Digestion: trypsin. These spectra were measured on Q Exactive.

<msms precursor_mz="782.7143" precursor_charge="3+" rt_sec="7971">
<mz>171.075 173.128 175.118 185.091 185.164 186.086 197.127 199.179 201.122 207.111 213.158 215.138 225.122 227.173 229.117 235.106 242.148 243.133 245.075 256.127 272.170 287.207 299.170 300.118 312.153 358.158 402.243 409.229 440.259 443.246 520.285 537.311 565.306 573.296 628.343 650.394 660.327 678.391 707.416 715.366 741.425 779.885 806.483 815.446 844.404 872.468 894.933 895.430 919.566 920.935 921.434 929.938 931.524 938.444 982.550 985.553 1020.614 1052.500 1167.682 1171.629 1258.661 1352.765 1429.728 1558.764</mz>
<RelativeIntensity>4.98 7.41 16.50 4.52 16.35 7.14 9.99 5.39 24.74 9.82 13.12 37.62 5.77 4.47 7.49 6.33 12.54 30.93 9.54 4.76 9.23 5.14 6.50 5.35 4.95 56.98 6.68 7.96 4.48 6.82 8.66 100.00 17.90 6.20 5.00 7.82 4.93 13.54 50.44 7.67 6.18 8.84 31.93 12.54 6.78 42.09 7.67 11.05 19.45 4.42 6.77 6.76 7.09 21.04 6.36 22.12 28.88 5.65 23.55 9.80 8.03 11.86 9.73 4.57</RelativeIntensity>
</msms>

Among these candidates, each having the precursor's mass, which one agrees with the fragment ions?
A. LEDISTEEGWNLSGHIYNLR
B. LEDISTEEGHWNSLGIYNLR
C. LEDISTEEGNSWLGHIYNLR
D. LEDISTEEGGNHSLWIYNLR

Answer: C
b and y ions that find a matching peak: 16 for A, 14 for B, 19 for C and 14 for D.

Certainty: 99%
Fragment annotation: 175.118 is y1; 215.138 is a2; 225.122 is b2-18; 243.133 is b2; 358.158 is b3; 402.243 is y3; 565.306 is y4; 678.391 is y5; 715.366 is y12(2+); 779.885 is y13(2+); 815.446 is y6; 844.404 is y14(2+); 872.468 is y7; 894.933 is y15(2+); 895.430 is y15(2+) 13C; 929.938 is y16-17(2+); 938.444 is y16(2+); 985.553 is y8; 1052.500 is y18(2+); 1171.629 is y9; 1258.661 is y10; 1429.728 is y12; 1558.764 is y13
Looks chimeric with: VLGQFTLVGIPPAPR (2+, m/z 782.97): 213.158 is b2; 272.170 is y2; 440.259 is y4; 537.311 is y5; 650.394 is y6; 707.416 is y7; 806.483 is y8; 919.566 is y9; 1020.614 is y10; 1167.682 is y11; 1352.765 is y13